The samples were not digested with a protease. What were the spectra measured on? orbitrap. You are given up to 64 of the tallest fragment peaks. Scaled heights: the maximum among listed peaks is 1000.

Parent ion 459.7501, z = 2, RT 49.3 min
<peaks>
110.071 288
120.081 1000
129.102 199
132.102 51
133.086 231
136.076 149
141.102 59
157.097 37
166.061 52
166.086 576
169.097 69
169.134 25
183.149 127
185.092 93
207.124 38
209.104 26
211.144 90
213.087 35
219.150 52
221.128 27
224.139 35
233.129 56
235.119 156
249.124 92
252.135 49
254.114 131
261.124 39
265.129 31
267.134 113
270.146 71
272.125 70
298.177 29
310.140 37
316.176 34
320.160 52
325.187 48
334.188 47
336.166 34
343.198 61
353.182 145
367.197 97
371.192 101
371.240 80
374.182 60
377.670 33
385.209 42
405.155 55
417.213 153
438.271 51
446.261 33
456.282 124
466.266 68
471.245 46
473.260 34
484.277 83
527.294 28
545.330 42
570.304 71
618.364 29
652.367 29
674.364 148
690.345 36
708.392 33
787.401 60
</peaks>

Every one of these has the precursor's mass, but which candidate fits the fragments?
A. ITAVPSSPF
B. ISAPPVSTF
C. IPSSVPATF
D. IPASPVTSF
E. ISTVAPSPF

IPSSVPATF, candidate C.

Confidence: 99%
Marked peaks: {"F immonium": 120.081, "y1": 166.086, "y4-H2O": 417.213, "PSS-H2O internal": 254.114, "a2": 183.149, "a5": 456.282, "y2": 267.134, "PSSV internal": 371.192, "b4-H2O": 367.197, "PS internal": 185.092, "y2-H2O": 249.124, "b2": 211.144, "b5": 484.277, "PAT internal": 270.146, "PSS internal": 272.125, "PA internal": 169.097, "b5-H2O": 466.266, "y8-H2O": 787.401, "PA-CO internal": 141.102, "y3-H2O": 320.160, "PAT-H2O internal": 252.135, "b4": 385.209, "PS-CO internal": 157.097, "y7-H2O": 690.345, "b7": 652.367, "b3": 298.177}